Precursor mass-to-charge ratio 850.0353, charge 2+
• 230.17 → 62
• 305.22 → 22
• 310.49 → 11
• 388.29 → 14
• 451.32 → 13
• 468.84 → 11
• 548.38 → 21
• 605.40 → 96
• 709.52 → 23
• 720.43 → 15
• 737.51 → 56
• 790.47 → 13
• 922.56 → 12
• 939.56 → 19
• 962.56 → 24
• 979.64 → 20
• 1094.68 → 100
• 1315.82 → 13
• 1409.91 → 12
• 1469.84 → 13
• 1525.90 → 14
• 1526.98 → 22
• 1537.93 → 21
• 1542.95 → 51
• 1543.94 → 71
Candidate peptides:
* (+304.21)-K(+304.21)LEDGPK(+304.21), near certain, 99%
Theoretical neutral mass: 1698.0498 Da | Error: +3.7 ppm | Share of listed intensity explained: 52% | Bonds covered: 5 of 6 | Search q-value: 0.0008 | Protein match: Elongation factor 1-alpha 1 (Eef1a1, P10126) | Taxon: Mus musculus | Observed mass: 1698.056 Da | Stretches of unproven order: L2-E3
What each peak is: intact tag 305.22 | y1 451.32 | y2 548.38 | y3 605.40 | a1 709.52 | y4 720.43 | b1 737.51 | y6 962.56 | b3 979.64 | b4 1094.68

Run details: The sample material stems from Mus musculus. Medial prefrontal cortex lysed in SDS buffer with protease inhibitors, reduced with DTT, alkylated with iodoacetamide, acetone precipitated, digested, TMT labelled; LC-MS/MS on Orbitrap Fusion Lumos. Recorded for this sample: material: medial prefrontal cortex. Protease: trypsin. Analysis was carried out on Orbitrap Fusion Lumos.